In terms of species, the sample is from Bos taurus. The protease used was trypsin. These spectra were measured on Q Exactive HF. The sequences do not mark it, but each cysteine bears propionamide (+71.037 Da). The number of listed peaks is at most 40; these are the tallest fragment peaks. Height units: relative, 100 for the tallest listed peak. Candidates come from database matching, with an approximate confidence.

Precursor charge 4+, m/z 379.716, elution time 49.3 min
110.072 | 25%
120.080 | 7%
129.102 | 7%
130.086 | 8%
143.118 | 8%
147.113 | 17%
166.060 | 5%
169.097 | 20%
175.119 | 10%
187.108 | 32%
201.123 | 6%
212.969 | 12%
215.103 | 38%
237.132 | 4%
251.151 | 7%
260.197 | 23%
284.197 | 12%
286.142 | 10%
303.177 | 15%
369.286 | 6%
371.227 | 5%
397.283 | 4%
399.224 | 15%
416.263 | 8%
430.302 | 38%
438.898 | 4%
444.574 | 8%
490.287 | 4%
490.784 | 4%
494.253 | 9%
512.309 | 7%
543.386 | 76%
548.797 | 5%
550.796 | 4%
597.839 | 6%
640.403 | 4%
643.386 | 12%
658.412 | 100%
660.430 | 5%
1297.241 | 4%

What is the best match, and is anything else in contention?
* ALHVDLSHNLLQR (0.99)

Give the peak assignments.
110.072 is H immonium, 175.119 is y1, 303.177 is y2, 416.263 is y3, 444.574 is y11+++, 490.784 is y8++, 494.253 is b9++, 550.796 is b10++, 597.839 is y10++, 643.386 is y5

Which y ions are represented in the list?
y1, y2, y3, y5, y8, y10 and y11.